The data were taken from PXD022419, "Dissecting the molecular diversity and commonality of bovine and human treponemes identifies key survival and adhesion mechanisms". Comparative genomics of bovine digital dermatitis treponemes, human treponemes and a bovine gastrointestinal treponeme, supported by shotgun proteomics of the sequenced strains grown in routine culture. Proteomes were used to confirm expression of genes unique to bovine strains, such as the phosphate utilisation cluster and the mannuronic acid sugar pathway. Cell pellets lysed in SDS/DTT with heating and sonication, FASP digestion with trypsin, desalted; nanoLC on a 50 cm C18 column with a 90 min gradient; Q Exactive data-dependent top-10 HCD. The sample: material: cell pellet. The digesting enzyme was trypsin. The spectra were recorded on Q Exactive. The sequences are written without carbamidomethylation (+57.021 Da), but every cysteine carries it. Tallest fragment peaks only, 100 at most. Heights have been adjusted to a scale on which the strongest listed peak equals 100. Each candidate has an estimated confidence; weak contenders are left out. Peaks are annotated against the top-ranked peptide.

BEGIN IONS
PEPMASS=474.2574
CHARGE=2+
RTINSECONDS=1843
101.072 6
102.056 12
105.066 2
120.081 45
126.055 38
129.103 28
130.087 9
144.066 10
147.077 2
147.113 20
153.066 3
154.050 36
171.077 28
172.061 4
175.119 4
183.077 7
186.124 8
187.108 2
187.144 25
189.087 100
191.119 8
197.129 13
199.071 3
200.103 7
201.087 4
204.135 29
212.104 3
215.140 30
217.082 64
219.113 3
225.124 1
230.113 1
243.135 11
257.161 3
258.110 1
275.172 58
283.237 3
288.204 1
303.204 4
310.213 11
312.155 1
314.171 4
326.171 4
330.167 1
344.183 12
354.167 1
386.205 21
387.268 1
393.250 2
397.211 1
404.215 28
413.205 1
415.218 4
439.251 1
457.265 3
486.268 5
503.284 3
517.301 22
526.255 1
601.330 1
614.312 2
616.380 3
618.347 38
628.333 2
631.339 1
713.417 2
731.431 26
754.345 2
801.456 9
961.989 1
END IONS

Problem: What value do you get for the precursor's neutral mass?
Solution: 946.500 Da, found by subtracting 1.00728 from the m/z and multiplying the difference by 2.

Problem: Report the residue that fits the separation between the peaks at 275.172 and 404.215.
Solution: That is a gap of 129.043, so it matches glutamate (E) (residue mass 129.043).

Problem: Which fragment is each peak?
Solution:
147.11 y(1)
204.14 y(2)
275.17 y(3)
404.22 y(4)
517.30 y(5)
618.35 y(6)
731.43 y(7)
217.08 b(2)
330.17 b(3)
129.10 y(1)-H2O
130.09 y(1)-NH3
186.12 y(2)-H2O
187.11 y(2)-NH3
257.16 y(3)-H2O
386.21 y(4)-H2O
713.42 y(7)-H2O
199.07 b(2)-H2O
312.16 b(3)-H2O
413.21 b(4)-H2O
189.09 a(2)
183.08 internal EA-H2O
187.14 internal LT-CO
197.13 internal LT-H2O
201.09 internal EA
215.14 internal LT
225.12 internal EL-H2O
243.14 internal EL
258.11 internal EAG
314.17 internal LEA
326.17 internal ELT-H2O
344.18 internal ELT
415.22 internal TLEA
457.27 internal ELTL
102.06 imm(E)

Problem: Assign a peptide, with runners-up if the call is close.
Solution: SELTLEAGK (confidence 99%)

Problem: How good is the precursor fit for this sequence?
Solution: Against the calculated m/z of 474.2558, the error is +3.3 ppm.

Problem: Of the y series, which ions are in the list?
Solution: y1, y2, y3, y4, y5, y6 and y7.

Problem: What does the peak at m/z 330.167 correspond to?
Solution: That peak, m/z 330.167, is b(3): the first 3 residues (SEL), charge 1+.

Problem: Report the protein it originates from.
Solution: BIG2 domain-containing protein (HMPREF9195_01118, A0AA87TEW6, Treponema medium), residues 49 to 57.